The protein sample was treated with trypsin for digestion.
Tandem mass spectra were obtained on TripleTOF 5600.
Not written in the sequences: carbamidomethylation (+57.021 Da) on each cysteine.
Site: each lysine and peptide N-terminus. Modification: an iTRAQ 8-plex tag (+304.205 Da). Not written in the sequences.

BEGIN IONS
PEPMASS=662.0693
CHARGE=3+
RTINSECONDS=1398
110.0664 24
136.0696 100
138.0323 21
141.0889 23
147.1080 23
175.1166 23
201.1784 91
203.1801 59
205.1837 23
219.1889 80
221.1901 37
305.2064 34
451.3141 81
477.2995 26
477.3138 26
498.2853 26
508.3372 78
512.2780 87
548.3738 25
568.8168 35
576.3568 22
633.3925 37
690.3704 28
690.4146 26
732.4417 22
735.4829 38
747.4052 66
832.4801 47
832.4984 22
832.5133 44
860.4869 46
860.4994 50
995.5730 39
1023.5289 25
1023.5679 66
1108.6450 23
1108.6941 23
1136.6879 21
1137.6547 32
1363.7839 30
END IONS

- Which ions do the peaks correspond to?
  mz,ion
451.3141,y1+
508.3372,y2+
690.3704,b3+
747.4052,b4+
860.4869,b5+
1023.5679,b6+
512.2780,b6++
568.8168,b7++
1363.7839,b9+

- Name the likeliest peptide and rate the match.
  RNDGIYIINLGK
Reliability: 99%

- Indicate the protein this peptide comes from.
  Small ribosomal subunit protein uS2 (Ahy_A02g009213, A0A445EGC9), residues 45 to 56; it is shared, with other genes numbering 11.